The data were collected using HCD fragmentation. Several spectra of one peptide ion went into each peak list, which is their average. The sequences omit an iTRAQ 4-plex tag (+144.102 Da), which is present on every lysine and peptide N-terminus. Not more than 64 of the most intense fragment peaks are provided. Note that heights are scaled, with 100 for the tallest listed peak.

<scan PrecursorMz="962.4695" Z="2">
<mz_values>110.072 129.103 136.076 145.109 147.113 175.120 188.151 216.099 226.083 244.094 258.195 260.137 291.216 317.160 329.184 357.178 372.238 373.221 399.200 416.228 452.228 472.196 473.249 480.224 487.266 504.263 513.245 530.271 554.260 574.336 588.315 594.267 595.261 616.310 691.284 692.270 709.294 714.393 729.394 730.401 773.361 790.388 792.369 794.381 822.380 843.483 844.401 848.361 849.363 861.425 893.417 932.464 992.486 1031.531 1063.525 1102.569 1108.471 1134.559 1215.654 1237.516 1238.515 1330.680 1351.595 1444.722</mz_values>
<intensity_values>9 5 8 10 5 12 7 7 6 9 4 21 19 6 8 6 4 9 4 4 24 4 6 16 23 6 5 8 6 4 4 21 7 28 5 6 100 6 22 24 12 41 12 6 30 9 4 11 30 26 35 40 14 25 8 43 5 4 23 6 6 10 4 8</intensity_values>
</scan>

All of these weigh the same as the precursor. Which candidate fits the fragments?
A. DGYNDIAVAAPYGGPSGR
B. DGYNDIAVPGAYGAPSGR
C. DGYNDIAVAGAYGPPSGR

DGYNDIAVAAPYGGPSGR, candidate A.

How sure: very strong
Peaks accounted for:
immonium Y	136.076
tag ion	145.109
y1+	175.120
b1+	260.137
b2+	317.160
y4-NH3+	399.200
y4+	416.228
a3+	452.228
y5+	473.249
b3+	480.224
y6-NH3+	513.245
y6+	530.271
b4+	594.267
b4+ M+1	595.261
b5-H2O+	691.284
b5-NH3+	692.270
b5+	709.294
y8-NH3+	773.361
y8+	790.388
a6+	794.381
b6+	822.380
y9-NH3+	844.401
y9+	861.425
b7+	893.417
y10+	932.464
b8+	992.486
y11+	1031.531
b9+	1063.525
y12+	1102.569
b10+	1134.559
y13+	1215.654
y14+	1330.680
y15+	1444.722